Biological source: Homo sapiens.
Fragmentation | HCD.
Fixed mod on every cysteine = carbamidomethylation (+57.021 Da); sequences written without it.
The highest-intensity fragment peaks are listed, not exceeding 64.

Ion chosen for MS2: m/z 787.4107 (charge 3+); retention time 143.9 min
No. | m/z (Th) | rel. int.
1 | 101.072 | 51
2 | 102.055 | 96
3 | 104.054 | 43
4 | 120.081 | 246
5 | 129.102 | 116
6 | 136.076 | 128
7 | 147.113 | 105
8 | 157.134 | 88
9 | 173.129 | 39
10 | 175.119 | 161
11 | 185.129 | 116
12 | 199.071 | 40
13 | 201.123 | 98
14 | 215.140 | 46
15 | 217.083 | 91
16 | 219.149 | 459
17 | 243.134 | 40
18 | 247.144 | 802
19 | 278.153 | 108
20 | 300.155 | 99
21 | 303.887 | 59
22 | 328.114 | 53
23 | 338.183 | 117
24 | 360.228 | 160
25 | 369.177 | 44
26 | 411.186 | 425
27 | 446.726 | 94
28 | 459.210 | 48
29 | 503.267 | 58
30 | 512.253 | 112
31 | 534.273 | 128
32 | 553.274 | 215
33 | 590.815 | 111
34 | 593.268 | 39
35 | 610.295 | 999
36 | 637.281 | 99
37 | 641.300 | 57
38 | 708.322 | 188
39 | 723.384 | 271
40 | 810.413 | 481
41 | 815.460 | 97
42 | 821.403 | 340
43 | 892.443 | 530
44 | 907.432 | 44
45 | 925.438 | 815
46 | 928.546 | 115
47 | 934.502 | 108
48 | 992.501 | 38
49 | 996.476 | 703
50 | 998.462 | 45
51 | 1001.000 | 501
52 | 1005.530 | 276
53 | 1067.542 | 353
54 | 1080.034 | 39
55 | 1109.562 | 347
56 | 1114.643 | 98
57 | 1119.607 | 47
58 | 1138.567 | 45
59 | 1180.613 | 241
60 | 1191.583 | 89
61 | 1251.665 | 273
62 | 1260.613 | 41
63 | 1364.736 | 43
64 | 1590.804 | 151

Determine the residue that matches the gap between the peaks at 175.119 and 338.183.
It works out to 163.064, which fits tyrosine (Y) (residue mass 163.063).

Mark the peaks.
175.119  y1
338.183  y2
553.274  y4
610.295  y5
723.384  y6
810.413  y7
925.438  y8
996.476  y9
1109.562  y10
1590.804  y15
1001.000  y19^2+
247.144  b2
360.228  b3
1067.542  b10
1251.665  b12
1364.736  b13
593.268  y5-NH3
907.432  y8-H2O
219.149  a2
1180.613  precursor^2+
157.134  int. AL-CO
173.129  int. SL-CO
185.129  int. AL
199.071  int. TD-H2O
201.123  int. SL
217.083  int. TD
300.155  int. LAD
411.186  int. PPTD
637.281  int. PPTDPE
101.072  imm Q
102.055  imm E
120.081  imm F
136.076  imm Y

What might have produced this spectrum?
FVIPPTDPEALALADSLGSQYR [confident, 99%]